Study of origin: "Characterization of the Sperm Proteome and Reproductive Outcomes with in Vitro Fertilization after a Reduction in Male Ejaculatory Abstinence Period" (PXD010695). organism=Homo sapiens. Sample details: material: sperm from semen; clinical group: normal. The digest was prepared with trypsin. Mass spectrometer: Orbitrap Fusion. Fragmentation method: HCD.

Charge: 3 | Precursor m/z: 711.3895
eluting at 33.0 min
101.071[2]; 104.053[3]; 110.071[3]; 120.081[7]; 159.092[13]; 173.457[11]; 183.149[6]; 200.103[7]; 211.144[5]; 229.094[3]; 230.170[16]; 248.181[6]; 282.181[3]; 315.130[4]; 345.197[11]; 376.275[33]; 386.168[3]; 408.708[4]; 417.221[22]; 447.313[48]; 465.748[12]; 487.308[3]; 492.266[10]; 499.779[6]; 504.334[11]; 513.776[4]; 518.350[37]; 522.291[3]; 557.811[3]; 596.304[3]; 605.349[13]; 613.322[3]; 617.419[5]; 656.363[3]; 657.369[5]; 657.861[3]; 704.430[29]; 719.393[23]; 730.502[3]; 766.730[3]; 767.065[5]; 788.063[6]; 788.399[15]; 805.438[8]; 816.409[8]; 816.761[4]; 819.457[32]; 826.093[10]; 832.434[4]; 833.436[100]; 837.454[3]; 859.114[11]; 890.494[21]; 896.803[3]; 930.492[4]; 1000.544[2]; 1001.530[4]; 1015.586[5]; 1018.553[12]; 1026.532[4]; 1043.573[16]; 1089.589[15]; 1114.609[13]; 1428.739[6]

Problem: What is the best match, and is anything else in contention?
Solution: [TMT6plex]-N[Deamidated]FINNPLAQADWAAK[TMT6plex]
Reliability: 0.99
Lower-ranked matches: none in contention

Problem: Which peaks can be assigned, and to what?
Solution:
  376.275 y1
  447.313 y2
  518.350 y3
  704.430 y4
  819.457 y5
  890.494 y6
  1018.553 y7
  1089.589 y8
  345.197 b1
  492.266 b2
  605.349 b3
  719.393 b4
  833.436 b5
  930.492 b6
  1043.573 b7
  1114.609 b8
  1428.739 b11
  1000.544 y7-H2O
  1001.530 y7-NH3
  816.409 b5-NH3
  805.438 a5
  183.149 internal PL-CO
  200.103 internal AQ
  211.144 internal PL
  229.094 internal NN
  282.181 internal PLA
  315.130 internal QAD
  386.168 internal AQAD
  596.304 internal PLAQAD
  101.071 Imm-Q
  120.081 Imm-F
  159.092 Imm-W
  230.170 intact tag